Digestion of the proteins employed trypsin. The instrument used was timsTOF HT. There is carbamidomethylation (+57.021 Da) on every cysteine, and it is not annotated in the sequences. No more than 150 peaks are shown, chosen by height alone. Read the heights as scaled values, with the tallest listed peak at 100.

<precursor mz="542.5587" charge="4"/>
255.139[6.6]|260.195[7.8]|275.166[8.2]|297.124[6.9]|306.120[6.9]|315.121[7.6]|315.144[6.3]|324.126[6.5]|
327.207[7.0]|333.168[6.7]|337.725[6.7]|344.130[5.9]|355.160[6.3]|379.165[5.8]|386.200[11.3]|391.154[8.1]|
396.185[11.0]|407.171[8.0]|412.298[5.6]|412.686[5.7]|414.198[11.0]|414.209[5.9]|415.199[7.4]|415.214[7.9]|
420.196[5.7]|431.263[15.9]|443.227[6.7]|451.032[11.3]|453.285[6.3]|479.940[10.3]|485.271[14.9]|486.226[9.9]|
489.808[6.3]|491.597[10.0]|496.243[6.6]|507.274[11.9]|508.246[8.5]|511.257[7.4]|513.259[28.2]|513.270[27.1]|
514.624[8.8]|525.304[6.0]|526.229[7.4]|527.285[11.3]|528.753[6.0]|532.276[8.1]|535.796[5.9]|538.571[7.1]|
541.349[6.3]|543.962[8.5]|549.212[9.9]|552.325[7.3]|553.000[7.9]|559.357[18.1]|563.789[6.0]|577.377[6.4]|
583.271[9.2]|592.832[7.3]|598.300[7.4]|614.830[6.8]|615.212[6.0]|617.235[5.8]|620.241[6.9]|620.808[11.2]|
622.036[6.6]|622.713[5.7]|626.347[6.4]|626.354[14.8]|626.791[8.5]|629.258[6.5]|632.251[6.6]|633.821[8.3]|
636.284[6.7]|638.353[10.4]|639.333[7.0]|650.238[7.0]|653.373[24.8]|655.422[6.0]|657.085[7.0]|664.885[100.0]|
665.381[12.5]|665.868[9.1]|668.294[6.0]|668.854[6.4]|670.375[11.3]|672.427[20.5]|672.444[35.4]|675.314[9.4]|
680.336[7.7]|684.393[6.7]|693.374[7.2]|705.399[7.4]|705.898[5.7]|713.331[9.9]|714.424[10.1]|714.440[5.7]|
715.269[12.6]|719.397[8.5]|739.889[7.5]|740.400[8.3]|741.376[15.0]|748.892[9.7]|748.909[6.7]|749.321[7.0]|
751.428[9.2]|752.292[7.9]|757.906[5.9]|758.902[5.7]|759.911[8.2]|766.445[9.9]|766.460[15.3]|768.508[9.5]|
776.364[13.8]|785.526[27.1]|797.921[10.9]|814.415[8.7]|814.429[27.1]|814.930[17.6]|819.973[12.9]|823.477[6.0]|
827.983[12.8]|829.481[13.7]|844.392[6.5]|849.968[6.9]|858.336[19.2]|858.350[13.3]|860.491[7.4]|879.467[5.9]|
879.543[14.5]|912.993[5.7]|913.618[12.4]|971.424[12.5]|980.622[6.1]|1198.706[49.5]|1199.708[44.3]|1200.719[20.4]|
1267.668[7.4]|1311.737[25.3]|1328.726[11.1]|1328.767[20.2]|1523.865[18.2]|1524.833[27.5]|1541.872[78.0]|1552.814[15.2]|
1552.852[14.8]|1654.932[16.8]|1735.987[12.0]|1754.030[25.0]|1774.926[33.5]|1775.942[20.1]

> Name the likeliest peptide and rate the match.
VEGQVINVEGNDKILKGNLK [high, 99%]

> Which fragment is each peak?
260.195 = y2, 396.185 = b4-H2O, 414.198 = b4, 415.199 = internal GNDK, 431.263 = y4, 485.271 = a5, 496.243 = b5-NH3, 513.270 = b5, 514.624 = y14^3, 552.325 = y15^3, 559.357 = y5, 626.354 = b6, 655.422 = y6-NH3, 664.885 = y12^2, 665.381 = y12^2+i, 672.444 = y6, 714.424 = y13^2, 739.889 = b14-NH3^2, 740.400 = b7, 768.508 = y7-NH3, 785.526 = y7, 827.983 = y15^2, 913.618 = y8, 1311.737 = y12-NH3, 1328.767 = y12, 1523.865 = y14-H2O, 1524.833 = y14-NH3, 1541.872 = y14, 1654.932 = y15, 1735.987 = y16-H2O, 1754.030 = y16

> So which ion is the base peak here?
At m/z 664.885 the ion is y12^2, which denotes the last 12 residues (EGNDKILKGNLK), charge 2+.

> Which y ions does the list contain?
y2, y4, y5, y6, y7, y8, y12, y13, y14, y15 and y16.

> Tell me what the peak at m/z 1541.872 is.
At m/z 1541.872 the ion is y14, which denotes the last 14 residues (NVEGNDKILKGNLK), charge 1+.

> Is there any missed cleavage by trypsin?
n = 2; after K13 and K16.